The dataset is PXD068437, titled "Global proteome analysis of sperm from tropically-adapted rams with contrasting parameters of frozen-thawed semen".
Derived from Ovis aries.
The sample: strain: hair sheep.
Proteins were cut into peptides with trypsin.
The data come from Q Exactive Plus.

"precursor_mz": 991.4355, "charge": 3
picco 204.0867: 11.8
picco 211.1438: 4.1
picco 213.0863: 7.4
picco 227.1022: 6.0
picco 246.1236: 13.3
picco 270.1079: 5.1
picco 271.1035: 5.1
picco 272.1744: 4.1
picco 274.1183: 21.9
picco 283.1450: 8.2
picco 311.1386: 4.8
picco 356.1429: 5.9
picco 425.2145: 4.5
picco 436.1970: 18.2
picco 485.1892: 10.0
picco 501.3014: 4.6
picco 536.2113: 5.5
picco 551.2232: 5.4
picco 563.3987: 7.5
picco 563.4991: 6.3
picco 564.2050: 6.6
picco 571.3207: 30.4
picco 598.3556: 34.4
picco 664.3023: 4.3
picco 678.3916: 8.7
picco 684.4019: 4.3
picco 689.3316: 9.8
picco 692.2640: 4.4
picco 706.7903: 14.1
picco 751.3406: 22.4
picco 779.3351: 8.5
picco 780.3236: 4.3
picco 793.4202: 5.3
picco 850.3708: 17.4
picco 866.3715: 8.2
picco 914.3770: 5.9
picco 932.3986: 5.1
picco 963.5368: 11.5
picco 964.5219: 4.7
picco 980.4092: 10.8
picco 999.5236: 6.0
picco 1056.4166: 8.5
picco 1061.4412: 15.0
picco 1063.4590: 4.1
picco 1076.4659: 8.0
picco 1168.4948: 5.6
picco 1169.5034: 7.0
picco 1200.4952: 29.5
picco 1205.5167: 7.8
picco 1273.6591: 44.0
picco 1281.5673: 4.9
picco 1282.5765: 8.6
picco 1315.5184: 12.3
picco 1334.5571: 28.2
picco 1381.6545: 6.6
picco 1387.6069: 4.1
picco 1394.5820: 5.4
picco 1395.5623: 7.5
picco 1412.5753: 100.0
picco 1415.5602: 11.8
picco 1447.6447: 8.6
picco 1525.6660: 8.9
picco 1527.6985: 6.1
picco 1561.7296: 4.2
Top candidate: SWFDKDAPEEEIIPDGYNDSLDTC(+57.02)R
Assignment confidence: near certain
Mods: carbamidomethylation on C24
Calculated monoisotopic mass: 2971.2818 Da
Error: +1.0 ppm
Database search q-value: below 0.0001
Precursor neutral mass: 2971.285 Da
Order taken from the database: S1-W2, F3-D4, P8-E9, G16-Y17, S20-L21, T23-R25
Peak annotations:
* 436.1970 = y3
* 551.2232 = y4
* 751.3406 = y6
* 866.3715 = y7
* 980.4092 = y8
* 1200.4952 = y10
* 1315.5184 = y11
* 1412.5753 = y12
* 706.7903 = y12++
* 1525.6660 = y13
* 274.1183 = b2
* 536.2113 = b4
* 664.3023 = b5
* 779.3351 = b6
* 850.3708 = b7
* 1076.4659 = b9
* 1205.5167 = b10
* 1334.5571 = b11
* 1447.6447 = b12
* 246.1236 = a2
* 211.1438 = int. IP
* 213.0863 = int. PD
* 227.1022 = int. PE
* 270.1079 = int. PDG
* 356.1429 = int. PEE
* 485.1892 = int. PEEE